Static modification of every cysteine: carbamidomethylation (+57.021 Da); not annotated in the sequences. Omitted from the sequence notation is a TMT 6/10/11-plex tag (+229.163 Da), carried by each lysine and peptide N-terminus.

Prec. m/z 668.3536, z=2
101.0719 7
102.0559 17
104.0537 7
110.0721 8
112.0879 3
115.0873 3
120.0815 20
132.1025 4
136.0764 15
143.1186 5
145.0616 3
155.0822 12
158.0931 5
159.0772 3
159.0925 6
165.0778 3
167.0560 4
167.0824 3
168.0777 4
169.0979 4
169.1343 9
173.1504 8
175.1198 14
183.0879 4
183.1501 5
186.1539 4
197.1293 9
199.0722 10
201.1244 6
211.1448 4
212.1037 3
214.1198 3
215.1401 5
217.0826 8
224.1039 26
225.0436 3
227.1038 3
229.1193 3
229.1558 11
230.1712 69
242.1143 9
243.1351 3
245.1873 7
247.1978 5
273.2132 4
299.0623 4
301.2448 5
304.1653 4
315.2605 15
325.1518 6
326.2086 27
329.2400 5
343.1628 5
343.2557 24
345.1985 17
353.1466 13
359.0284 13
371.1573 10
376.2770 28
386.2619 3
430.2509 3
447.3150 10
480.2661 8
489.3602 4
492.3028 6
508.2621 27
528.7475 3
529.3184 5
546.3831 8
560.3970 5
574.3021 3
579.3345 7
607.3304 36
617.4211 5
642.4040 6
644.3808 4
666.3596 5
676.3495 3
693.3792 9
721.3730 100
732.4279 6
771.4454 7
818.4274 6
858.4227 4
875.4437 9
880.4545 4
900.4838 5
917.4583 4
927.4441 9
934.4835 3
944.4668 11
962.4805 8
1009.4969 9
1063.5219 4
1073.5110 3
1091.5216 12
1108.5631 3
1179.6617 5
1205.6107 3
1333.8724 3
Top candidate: DYVNPGSEIL
Probability: 0.99
Next best: n/a
Elemental formula: C57[13C]4H95N12[15N]O20
Monoisotopic mass: 1334.6921 Da
Precursor error: +0.4 ppm
Explained intensity: 46%
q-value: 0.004
From protein: Isocitrate dehydrogenase [NADP] (icd1, Q0K790)
Protein positions: 349-358
Taxon: Cupriavidus necator
Peak annotations:
ion	m/z
imm(E)	102.06
y1	132.10
imm(Y)	136.08
internal PGS-H2O	224.10
tag ion	230.17
internal PGS	242.11
y2	245.19
b1	345.20
internal PGSE	371.16
a2	480.27
b2	508.26
a3	579.33
b3	607.33
a4	693.38
b4	721.37
b5	818.43
b6-NH3	858.42
b6	875.44
a7	934.48
b7-H2O	944.47
b7	962.48
a8	1063.52
b8-H2O	1073.51
b8	1091.52

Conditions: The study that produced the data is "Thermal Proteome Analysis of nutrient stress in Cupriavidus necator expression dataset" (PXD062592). The biological material was derived from Cupriavidus necator H16. Conditions of this sample: strain: H16; material: cells. The proteins had been digested by trypsin. Instrument: Q Exactive. Where isotope peaks gave a fragment's charge, it was converted to its singly charged m/z.